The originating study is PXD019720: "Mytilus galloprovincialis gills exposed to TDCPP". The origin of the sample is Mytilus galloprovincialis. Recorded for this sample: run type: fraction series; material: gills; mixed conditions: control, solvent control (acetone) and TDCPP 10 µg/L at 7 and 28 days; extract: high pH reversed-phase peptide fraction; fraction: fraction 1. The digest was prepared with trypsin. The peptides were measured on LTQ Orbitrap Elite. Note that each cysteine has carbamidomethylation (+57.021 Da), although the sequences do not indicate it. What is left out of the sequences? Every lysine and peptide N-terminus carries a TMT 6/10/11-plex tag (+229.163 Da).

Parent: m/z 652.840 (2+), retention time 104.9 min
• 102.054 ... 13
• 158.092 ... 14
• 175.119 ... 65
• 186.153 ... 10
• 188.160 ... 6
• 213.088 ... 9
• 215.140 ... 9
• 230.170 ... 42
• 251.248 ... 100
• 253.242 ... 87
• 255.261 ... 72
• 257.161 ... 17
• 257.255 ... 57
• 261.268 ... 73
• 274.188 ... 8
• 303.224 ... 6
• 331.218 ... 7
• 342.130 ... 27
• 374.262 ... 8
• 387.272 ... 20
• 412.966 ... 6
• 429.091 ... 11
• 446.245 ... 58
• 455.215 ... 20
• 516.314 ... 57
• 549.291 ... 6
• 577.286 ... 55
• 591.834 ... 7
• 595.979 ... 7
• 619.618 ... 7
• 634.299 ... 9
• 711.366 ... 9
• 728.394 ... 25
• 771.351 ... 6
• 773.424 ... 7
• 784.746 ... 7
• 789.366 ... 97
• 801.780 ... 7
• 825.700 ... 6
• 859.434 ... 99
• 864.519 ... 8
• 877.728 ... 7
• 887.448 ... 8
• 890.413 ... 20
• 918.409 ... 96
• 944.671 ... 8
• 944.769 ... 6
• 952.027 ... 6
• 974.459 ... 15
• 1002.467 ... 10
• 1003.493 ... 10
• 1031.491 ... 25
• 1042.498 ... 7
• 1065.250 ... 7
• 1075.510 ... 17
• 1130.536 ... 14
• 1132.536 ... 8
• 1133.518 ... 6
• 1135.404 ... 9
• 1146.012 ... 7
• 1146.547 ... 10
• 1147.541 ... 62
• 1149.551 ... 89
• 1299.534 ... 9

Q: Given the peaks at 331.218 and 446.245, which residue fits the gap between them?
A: Gap of 115.027 observed, consistent with residue mass 115.027 for aspartate (D).

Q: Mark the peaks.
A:
175.119: y1 +R
274.188: y2 +V
387.272: y3 +L
516.314: y4 +E
728.394: y6 +PD
859.434: y7 +M
974.459: y8 +D
331.218: b1 +T
446.245: b2 +D
577.286: b3 +M
789.366: b5 +PD
918.409: b6 +E
1031.491: b7 +L
158.092: y1-NH3
257.161: y2-NH3
711.366: y6-NH3
771.351: b5-H2O
303.224: a1
549.291: a3
890.413: a6
1003.493: a7
213.088: int. PD
342.130: int. PDE
455.215: int. PDEL
102.054: immonium E
230.170: cleaved tag

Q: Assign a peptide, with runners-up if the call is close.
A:
1) TDMPDELVR	99%

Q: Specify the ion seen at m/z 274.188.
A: m/z 274.188 is identified as y2, representing the last 2 residues (VR), charge 1+.

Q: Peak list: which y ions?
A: y1, y2, y3, y4, y6, y7 and y8.

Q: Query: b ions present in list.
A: b1, b2, b3, b5, b6 and b7.

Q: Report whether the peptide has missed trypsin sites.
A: None.